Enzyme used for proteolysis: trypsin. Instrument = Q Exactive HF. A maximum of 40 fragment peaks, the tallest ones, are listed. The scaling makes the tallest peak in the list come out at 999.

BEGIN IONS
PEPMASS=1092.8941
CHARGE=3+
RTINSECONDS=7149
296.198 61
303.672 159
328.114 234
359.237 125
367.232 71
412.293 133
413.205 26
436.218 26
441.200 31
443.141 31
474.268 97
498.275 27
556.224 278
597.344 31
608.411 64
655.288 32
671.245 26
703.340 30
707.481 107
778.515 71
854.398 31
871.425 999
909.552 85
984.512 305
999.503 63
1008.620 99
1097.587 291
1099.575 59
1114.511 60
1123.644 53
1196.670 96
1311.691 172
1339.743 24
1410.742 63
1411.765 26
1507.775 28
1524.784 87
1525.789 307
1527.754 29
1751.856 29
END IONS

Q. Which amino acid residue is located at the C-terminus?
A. The residue is arginine (R).

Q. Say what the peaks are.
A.
y3 +AIR	359.24
y4 +D	474.27
y6 +ND	703.34
y8 +PA	871.43
y8++	436.22
y9 +I	984.51
y10 +I	1097.59
y11 +V	1196.67
y12 +D	1311.69
y16	1751.86
b4	412.29
b6 +PV	608.41
b7 +V	707.48
b8 +A	778.52
b9 +M	909.55
b10 +V	1008.62
b11 +D	1123.64
b13 +TN(deam)	1339.74
b14 +A	1410.74
b15 +D	1525.79
y8-NH3	854.40
b6-NH3++	296.20
b15-H2O	1507.78
int. DPD	328.11
int. GIPV	367.23
int. PDDI	441.20
int. DPDD	443.14
int. PVVAM	498.28
int. PDDID	556.22
int. PVVAMV	597.34
int. PDDIDV	655.29

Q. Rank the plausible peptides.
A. KLGIPVVAMVDTN(deam)ADPDDIDVIIPANDDAIR
Certainty: 95%

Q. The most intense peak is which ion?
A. Peak m/z 871.425 -> y8: the last 8 residues (PANDDAIR), charge 1+.

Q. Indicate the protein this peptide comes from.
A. Small ribosomal subunit protein uS2 (rpsB, Q8DS11), residues 178 to 208.